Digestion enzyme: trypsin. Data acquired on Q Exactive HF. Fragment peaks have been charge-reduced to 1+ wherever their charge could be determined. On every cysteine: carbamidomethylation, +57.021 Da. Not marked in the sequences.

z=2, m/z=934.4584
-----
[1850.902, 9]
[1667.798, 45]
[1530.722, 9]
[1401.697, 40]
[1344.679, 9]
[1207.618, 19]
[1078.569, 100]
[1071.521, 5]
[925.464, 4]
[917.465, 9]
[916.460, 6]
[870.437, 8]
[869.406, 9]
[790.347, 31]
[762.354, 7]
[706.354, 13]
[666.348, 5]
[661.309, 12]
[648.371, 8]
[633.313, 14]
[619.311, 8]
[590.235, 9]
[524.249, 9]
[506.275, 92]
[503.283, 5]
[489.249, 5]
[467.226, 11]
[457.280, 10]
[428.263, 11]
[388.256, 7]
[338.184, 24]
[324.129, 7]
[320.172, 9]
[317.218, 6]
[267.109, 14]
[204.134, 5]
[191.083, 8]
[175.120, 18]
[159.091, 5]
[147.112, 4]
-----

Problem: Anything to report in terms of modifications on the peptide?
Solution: Modifications to report: none.

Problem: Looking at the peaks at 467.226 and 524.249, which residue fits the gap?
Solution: They sit 57.023 apart, and that matches glycine (G) (residue mass 57.021).

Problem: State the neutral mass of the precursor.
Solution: 1866.902 Da, calculated as (m/z − 1.00728) × 2.

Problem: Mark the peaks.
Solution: 175.120 y1, 648.371 y6, 1078.569 y9, 1207.618 y10, 1344.679 y11, 1401.697 y12, 1530.722 y13, 1667.798 y14, 338.184 b3, 467.226 b4, 524.249 b5, 661.309 b6, 790.347 b7, 320.172 b3-H2O, 633.313 a6, 762.354 a7, 925.464 prec-H2O²⁺, 267.109 internal-HE, 324.129 internal-HEG, 159.091 imm(W)

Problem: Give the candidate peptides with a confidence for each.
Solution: SIHEGHEPWFGTLTTR
Probability: 99%

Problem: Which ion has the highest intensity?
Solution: That's y9 at m/z 1078.569, in other words the last 9 residues (PWFGTLTTR), charge 1+.

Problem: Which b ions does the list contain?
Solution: b3, b4, b5, b6 and b7.

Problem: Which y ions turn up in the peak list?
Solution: y1, y6, y9, y10, y11, y12, y13 and y14.

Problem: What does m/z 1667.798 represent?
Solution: mz=1667.798; ion=y14; description=the last 14 residues (HEGHEPWFGTLTTR), charge 1+